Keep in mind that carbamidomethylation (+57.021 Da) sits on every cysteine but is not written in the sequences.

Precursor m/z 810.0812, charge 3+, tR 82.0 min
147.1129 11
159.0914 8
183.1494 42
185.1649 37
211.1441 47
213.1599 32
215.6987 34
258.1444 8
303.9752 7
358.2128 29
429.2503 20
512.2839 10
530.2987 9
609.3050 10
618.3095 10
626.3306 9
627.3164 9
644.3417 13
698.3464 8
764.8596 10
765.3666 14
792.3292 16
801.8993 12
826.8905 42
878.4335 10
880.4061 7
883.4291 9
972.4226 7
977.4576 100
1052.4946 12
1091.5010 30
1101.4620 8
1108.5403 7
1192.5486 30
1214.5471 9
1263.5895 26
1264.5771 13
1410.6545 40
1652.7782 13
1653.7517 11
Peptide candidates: {"LVLSYSLPQNVLENCPSHTEK": "high"}
Formula: C106H170N28O35S
Theoretical neutral mass: 2427.2104 Da
Mass error: +4.7 ppm
Matched intensity: 25%
Bond coverage: 8 of 20
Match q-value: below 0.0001
Protein match: Ubiquitin carboxyl-terminal hydrolase 28 (USP28, A0A3Q1MAA7)
Location: 188-208
Residues the ladder does not order: L1-V2, L3-S6, P8-V11, N14-C15, P16-E20
Fragment ions: y1 at 147.1129 | a2 at 185.1649 | b2 at 213.1599 | y2-H2O at 258.1444 | y6 at 698.3464 | y14++ at 826.8905 | y15++ at 883.4291 | y8 at 972.4226 | y9 at 1101.4620 | y19++ at 1108.5403 | y10 at 1214.5471 | y14 at 1652.7782
Likely co-fragmented peptide: PLFATNPFDQDVEK, 2+, precursor 810.90. Ions: b2 at 211.1441 | b3 at 358.2128 | b4 at 429.2503 | b5 at 530.2987 | y5 at 618.3095 | b6 at 644.3417 | y7 at 880.4061 | y8 at 977.4576 | y9 at 1091.5010 | y10 at 1192.5486 | y11 at 1263.5895 | y12 at 1410.6545

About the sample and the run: The sample was taken from Bos taurus. The sample: material: testes parenchyma. The protease used was trypsin. Recorded with HCD fragmentation (instrument: Q Exactive).